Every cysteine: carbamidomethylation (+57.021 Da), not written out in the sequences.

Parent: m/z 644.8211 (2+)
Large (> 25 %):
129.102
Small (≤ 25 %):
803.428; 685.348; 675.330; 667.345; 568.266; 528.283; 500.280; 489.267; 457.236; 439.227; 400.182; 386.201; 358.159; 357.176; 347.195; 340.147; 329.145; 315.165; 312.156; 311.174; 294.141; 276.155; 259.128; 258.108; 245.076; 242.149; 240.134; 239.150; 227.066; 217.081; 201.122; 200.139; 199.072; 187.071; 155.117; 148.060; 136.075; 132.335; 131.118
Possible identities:
* EDLQKADAAAKE [0.99]
Formula: C53H89N15O22; Mass error: -2.3 ppm; Measured neutral mass: 1287.628 Da; Residues whose order the peaks leave open: E1-D2
Fragment assignments: 148.060 (y1); 217.081 (a2); 227.066 (b2-H2O); 245.076 (b2); 258.108 (int. ADA); 259.128 (y2-NH3); 276.155 (y2); 294.141 (y6-NH3^2+); 315.165 (int. KAD); 329.145 (int. ADAA); 340.147 (b3-H2O); 347.195 (y3); 357.176 (int. DLQ); 358.159 (b3); 386.201 (int. KADA); 457.236 (y9-H2O^2+); 489.267 (y5); 667.345 (b6-H2O); 675.330 (y7); 685.348 (b6); 803.428 (y8)

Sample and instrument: Sample from Medicago x varia. Digestion enzyme: none used.